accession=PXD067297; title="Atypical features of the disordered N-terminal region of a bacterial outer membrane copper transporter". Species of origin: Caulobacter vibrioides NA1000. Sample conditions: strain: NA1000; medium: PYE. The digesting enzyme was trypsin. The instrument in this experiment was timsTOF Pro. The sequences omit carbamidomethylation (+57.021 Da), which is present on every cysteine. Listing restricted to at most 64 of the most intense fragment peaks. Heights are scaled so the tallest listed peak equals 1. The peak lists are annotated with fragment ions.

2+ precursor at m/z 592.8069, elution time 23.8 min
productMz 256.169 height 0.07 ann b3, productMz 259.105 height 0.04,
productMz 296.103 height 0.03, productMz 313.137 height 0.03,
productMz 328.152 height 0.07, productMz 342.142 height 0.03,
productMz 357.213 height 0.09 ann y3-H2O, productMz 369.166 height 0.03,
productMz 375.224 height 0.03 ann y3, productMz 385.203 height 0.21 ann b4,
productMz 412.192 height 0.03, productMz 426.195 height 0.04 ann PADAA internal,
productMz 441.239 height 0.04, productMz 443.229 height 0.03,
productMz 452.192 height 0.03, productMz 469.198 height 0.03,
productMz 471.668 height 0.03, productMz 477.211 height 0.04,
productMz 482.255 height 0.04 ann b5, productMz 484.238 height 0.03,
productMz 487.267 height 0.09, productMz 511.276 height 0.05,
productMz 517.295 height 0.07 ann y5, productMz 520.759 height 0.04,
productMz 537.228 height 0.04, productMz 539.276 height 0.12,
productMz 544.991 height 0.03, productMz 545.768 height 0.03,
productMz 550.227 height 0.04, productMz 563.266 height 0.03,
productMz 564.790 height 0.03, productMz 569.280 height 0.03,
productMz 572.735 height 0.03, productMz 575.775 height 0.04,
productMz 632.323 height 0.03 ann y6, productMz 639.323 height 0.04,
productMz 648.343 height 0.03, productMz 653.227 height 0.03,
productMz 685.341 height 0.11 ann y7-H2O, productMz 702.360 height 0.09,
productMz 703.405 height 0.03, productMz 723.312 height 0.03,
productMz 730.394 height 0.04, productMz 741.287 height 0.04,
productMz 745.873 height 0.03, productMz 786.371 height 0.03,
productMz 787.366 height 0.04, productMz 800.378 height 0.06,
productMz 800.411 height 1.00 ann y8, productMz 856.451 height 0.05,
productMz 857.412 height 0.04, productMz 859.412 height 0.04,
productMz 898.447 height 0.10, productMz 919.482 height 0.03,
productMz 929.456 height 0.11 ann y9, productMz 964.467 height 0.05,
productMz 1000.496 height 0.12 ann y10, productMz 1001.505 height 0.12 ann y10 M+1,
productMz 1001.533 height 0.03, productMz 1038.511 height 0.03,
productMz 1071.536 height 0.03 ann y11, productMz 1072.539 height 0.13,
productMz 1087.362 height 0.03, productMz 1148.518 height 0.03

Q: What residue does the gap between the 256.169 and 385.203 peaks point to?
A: A gap of 129.034 fits glutamate (E), residue mass 129.043.

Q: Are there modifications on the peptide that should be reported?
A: Modifications to report: none.

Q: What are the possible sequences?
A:
1. LAAEPADAALKD 99%

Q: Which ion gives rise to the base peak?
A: The ion at m/z 800.411 is y8, corresponding to the last 8 residues (PADAALKD), charge 1+.

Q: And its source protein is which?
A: Fructose-1,6-bisphosphatase class 1 (fbp, Q9A8G9), residues 22 to 33.

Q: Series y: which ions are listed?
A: y3, y5, y6, y8, y9, y10 and y11.